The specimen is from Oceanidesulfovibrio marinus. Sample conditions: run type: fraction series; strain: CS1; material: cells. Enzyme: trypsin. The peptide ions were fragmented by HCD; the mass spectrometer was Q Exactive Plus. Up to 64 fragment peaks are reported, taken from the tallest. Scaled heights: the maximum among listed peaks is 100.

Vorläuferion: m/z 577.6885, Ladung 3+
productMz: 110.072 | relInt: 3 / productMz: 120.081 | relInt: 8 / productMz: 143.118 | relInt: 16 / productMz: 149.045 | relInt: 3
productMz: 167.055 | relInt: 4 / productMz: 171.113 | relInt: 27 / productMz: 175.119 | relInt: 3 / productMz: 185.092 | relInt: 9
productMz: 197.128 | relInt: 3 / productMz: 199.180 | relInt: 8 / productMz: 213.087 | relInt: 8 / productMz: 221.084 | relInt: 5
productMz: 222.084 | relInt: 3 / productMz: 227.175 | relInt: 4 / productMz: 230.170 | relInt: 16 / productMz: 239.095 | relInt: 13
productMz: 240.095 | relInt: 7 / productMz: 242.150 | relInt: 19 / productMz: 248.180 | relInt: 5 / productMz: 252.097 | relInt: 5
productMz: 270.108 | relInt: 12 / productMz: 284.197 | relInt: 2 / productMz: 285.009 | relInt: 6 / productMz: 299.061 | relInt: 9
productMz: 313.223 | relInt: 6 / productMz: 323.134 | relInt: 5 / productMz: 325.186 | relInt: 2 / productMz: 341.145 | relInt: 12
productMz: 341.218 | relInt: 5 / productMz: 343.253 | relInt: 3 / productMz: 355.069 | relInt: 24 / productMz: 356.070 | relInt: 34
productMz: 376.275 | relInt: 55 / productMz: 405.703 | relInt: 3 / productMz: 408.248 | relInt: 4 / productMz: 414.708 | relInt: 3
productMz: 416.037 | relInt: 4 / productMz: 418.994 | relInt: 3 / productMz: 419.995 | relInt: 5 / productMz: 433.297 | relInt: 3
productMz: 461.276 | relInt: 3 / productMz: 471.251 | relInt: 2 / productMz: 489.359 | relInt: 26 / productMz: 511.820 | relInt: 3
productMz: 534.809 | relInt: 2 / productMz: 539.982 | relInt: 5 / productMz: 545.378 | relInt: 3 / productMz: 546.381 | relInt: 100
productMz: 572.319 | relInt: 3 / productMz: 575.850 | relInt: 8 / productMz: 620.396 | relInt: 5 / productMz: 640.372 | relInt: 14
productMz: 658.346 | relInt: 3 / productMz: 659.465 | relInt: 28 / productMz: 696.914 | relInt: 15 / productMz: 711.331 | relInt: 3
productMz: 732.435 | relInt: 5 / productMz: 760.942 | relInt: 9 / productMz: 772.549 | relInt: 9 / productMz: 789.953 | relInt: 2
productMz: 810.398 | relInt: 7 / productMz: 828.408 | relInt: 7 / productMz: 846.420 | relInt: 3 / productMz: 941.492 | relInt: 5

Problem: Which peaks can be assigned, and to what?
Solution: y1 +K[TMT6plex] at 376.275, y2 +L at 489.359, y3 +G at 546.381, y4 +L at 659.465, y5 +L at 772.549, b2 +VA at 171.113, b3 +A at 242.150, b4 +V at 341.218, b7 +TTD at 658.346, b9 +ST at 846.420, b9-18 at 828.408, b10-18 at 941.492, a2 at 143.118, a4 at 313.223, int(IL-28) at 199.180, int(IL) at 227.175, int(LLG) at 284.197, intact tag at 230.170

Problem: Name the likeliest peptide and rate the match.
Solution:
#1 VAAVTTDSTILLGLK[TMT6plex] (99%)

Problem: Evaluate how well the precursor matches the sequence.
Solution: The calculated m/z comes out at 577.6870, for an error of +2.6 ppm.